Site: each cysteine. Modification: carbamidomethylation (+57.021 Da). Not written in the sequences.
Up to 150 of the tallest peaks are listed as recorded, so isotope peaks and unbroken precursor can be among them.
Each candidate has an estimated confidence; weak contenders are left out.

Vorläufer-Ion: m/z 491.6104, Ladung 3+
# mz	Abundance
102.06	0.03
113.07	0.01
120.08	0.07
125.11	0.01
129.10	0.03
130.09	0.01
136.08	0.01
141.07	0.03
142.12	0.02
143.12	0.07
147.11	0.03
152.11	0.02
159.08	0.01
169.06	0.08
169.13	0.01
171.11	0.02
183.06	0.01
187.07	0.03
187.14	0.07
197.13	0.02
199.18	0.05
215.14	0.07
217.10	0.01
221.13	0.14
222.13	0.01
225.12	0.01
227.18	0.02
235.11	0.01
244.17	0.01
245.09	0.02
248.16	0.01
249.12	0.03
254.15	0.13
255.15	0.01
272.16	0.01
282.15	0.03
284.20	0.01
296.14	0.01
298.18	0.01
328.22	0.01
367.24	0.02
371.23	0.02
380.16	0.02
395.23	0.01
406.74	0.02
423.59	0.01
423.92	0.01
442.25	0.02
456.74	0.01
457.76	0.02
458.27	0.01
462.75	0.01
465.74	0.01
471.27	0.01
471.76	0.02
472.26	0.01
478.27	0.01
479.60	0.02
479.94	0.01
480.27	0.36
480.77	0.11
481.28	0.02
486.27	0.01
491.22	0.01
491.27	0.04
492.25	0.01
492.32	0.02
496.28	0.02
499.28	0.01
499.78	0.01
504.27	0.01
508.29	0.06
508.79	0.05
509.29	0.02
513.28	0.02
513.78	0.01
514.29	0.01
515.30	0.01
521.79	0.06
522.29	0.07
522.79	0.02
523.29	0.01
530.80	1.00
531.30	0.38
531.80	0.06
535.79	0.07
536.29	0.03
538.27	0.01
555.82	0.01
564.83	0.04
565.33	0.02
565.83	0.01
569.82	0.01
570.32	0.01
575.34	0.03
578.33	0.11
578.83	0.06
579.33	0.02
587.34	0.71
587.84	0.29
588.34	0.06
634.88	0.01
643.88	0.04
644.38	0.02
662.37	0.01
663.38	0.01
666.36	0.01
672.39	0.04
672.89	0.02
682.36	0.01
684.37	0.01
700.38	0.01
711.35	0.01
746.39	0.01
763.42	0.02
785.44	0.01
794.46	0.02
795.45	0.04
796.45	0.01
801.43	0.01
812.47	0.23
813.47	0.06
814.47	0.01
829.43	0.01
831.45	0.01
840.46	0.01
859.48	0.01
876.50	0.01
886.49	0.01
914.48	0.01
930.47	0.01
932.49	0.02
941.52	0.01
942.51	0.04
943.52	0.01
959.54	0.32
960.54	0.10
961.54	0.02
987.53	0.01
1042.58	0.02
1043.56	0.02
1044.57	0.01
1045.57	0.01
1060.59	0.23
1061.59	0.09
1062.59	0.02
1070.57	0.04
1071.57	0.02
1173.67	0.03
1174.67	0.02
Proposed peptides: not identified
Observed mass: 1471.809 Da

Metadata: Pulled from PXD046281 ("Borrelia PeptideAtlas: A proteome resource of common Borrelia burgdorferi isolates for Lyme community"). Sample organism: Borreliella burgdorferi. The sample: run type: fraction series; strain: B31-5A4; extract: total proteome, high pH reversed-phase fractionation; fraction: fraction 13.